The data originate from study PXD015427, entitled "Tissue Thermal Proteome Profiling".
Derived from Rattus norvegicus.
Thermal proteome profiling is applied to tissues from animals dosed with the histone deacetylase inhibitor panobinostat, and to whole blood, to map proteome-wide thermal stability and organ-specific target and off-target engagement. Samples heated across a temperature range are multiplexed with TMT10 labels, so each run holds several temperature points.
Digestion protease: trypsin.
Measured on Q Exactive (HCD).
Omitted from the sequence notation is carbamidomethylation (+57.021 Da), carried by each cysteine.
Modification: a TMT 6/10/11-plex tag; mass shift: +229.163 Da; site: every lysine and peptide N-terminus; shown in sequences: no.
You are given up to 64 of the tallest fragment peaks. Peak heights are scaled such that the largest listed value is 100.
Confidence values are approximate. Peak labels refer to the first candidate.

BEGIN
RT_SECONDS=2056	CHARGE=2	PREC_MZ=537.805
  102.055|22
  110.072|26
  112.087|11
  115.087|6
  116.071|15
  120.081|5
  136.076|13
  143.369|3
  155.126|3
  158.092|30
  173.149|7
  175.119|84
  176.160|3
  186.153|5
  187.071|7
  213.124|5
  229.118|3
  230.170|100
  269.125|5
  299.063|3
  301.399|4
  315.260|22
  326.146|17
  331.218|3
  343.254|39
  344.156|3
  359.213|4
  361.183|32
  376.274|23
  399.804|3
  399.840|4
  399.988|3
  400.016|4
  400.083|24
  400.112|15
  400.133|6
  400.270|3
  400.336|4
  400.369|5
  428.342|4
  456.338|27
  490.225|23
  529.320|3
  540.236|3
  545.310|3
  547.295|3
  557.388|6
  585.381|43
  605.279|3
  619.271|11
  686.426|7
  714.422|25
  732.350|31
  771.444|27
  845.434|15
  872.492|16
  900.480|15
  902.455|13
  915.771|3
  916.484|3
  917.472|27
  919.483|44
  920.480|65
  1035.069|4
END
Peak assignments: y1 +R = 175.119, y3 +GE = 361.183, y4 +E = 490.225, y5 +E = 619.271, y6 +L = 732.350, b1 +L = 343.254, b2 +L = 456.338, b3 +E = 585.381, b4 +E = 714.422, b5 +G = 771.444, b6 +E = 900.480, y1-17 = 158.092, y3-17 = 344.156, a1 = 315.260, a2 = 428.342, a3 = 557.388, a4 = 686.426, a6 = 872.492, internal EG = 187.071, E immonium = 102.055, R-17 immonium = 112.087, intact tag = 230.170
Top candidate: LLEEGER (near certain, 99%)
Elemental formula: C43[13C]4H80N11[15N]O16 | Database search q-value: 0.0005 | Protein match: GRIP and coiled-coil domain-containing protein 1 (Gcc1, A6IEA5) | Residues: 691-697 | Measured neutral mass: 1073.595 Da